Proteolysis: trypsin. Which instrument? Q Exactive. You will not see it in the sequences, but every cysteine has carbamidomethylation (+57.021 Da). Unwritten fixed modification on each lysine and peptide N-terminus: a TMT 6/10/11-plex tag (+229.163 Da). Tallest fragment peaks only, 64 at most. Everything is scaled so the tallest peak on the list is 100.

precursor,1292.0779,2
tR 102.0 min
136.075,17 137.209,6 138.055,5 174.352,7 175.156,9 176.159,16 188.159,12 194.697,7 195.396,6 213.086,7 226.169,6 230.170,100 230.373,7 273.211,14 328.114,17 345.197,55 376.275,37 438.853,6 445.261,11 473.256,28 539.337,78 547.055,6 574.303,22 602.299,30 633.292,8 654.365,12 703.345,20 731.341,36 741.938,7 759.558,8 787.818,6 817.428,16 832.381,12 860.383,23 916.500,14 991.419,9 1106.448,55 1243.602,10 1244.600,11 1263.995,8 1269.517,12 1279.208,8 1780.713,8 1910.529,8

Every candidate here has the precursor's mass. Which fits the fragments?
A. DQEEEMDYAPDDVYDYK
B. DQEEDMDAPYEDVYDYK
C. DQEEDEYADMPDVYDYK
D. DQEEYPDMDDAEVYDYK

Answer: A

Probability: 99%
Explained peaks: [(136.08, "imm Y"), (213.09, "int. PD"), (230.17, "tag ion"), (328.11, "int. PDD"), (345.20, "b1"), (376.28, "y1"), (445.26, "a2"), (473.26, "b2"), (539.34, "y2"), (574.30, "a3"), (602.30, "b3"), (654.37, "y3"), (703.35, "a4"), (731.34, "b4"), (817.43, "y4"), (860.38, "b5"), (916.50, "y5"), (991.42, "b6"), (1106.45, "b7"), (1243.60, "y8"), (1244.60, "y8+i"), (1269.52, "b8")]